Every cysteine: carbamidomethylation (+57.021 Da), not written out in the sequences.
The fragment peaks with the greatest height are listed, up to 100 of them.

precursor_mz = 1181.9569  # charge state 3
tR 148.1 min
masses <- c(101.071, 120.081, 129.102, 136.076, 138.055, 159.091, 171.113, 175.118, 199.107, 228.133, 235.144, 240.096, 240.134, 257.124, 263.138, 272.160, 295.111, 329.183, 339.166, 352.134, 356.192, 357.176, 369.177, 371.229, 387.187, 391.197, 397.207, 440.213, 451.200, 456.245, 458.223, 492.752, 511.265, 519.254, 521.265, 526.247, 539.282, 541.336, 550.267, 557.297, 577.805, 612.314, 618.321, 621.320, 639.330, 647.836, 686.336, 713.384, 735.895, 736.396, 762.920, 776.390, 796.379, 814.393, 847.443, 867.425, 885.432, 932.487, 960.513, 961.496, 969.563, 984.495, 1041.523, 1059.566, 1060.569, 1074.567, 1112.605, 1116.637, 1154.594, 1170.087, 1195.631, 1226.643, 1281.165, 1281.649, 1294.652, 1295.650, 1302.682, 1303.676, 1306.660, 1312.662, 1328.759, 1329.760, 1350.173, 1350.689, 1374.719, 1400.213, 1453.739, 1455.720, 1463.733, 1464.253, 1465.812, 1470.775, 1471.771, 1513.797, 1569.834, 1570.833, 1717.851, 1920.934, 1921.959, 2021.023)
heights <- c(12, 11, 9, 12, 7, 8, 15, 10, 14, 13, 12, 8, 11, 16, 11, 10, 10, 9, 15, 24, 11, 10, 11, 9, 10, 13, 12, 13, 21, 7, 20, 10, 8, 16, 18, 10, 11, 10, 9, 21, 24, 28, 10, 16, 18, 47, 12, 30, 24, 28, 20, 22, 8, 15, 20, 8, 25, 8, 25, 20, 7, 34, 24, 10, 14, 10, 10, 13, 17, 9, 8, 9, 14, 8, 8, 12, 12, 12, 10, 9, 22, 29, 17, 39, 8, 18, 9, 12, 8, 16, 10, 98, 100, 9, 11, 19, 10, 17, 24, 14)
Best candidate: TPTSAVEQAVGISAIVVGFM[Oxidation]VPAGWVLAHLESYK (0.95)
PTMs: oxidation on M20
Molecular formula: C163H255N39O47S
Calculated mass: 3542.8483 Da
Mass error: +0.2 ppm
Intensity explained: 59%
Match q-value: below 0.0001
Taxon: Mus musculus
Measured neutral mass: 3542.849 Da
Order not fixed by the main ion series: T1-P2, T3-S4, S13-A14, I15-V17, F19-M20, P22-A23, G24-W25, S32-K34
Labelled peaks:
101.071 → immonium Q
120.081 → immonium F
129.102 → y1-18
136.076 → immonium Y
159.091 → immonium W
171.113 → a2
199.107 → b2
228.133 → internal AVG
272.160 → a3
295.111 → internal FM[Oxidation]
329.183 → internal GISA
339.166 → internal VEQ-18
352.134 → internal GFM[Oxidation]
356.192 → internal QAVG
357.176 → internal VEQ
369.177 → b4-18
371.229 → internal SAIV
387.187 → b4
397.207 → y3
440.213 → b5-18
451.200 → internal VGFM[Oxidation]
456.245 → internal PTSAV
458.223 → b5
511.265 → internal PAGWV
526.247 → y4
539.282 → b6-18
557.297 → b6
621.320 → y5-18
639.330 → y5
686.336 → b7
735.895 → y13^2
736.396 → y13^2 isotope
776.390 → y6
796.379 → b8-18
814.393 → b8
847.443 → y7
867.425 → b9-18
885.432 → b9
932.487 → y16^2
960.513 → y8
984.495 → b10
1041.523 → b11
1059.566 → y9
1154.594 → b12
1195.631 → y22^2
1294.652 → b14-18
1295.650 → b14-17
1302.682 → y11
1303.676 → y11 isotope
1312.662 → b14
1453.739 → y13-17
1470.775 → y13
1471.771 → y13 isotope
1569.834 → y14
1570.833 → y30-17^2
1920.934 → y17

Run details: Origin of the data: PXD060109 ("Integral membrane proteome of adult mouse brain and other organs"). Derived from Mus musculus. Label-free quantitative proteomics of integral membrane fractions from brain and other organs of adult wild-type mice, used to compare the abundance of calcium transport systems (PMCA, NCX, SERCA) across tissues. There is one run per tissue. Recorded for this sample: genotype: wild type; material: heart; extract: integral membrane fraction (carbonate-extracted); time: adult. enzyme=trypsin.